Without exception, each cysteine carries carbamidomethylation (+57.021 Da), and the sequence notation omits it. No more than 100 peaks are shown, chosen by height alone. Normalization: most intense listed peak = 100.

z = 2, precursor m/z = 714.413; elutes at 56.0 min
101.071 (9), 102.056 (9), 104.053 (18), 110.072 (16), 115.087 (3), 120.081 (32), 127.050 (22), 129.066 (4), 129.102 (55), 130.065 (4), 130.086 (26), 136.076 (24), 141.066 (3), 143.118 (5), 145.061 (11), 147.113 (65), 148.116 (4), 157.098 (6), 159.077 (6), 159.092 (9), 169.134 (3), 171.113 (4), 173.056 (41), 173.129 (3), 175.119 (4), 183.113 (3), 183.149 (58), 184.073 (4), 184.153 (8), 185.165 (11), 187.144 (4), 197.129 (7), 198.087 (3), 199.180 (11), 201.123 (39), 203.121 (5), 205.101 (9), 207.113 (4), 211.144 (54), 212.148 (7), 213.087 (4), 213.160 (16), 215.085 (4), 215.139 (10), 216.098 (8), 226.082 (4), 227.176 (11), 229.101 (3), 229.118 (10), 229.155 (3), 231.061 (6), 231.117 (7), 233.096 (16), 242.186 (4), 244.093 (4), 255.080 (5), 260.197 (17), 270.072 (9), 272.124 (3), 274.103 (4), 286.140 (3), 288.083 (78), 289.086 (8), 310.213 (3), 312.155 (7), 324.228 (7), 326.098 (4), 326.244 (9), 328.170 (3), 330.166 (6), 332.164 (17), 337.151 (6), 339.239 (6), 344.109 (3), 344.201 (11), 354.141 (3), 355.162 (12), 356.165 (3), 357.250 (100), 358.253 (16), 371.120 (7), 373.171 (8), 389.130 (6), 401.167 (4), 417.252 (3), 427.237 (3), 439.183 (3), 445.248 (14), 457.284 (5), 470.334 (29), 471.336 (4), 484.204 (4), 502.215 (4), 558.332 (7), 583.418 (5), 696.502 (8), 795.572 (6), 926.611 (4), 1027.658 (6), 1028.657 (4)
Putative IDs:
* GDDITMVLILPLK (prob. 0.99)
Modified residues: none; Molecular formula: C65H114N14O19S; Monoisotopic mass: 1426.8105 Da; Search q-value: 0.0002; Order not shown by the fragments: G1-D2
Peak identities: 357.250 [y3], 288.083 [b3], 147.113 [y1], 129.102 [y1-H2O], 173.056 [b2], 470.334 [y4], 130.086 [y1-NH3], 104.053 [imm M], 260.197 [y2], 332.164 [int. TMV], 358.253 [y3 isotope], 445.248 [int. ITMV], 145.061 [a2], 344.201 [int. MVL], 270.072 [b3-H2O], 326.244 [int. VLI], 696.502 [y6], 373.171 [a4], 289.086 [b3 isotope], 312.155 [int. DIT-H2O], 324.228 [int. ILP], 330.166 [int. DIT], 795.572 [y7], 1027.658 [y9], 339.239 [y3-H2O], 583.418 [y5], 457.284 [int. MVLI], 484.204 [b5-H2O], 471.336 [y4 isotope], 1028.657 [y9 isotope], 926.611 [y8], 242.186 [y2-H2O], 148.116 [y1 isotope], 401.167 [b4], 502.215 [b5]

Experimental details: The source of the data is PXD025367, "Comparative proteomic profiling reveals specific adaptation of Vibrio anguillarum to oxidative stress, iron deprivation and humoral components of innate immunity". Recorded for this sample: organism: Vibrio anguillarum. Protein digestion was performed with trypsin. Mass spectrometer Q Exactive, fragmentation HCD.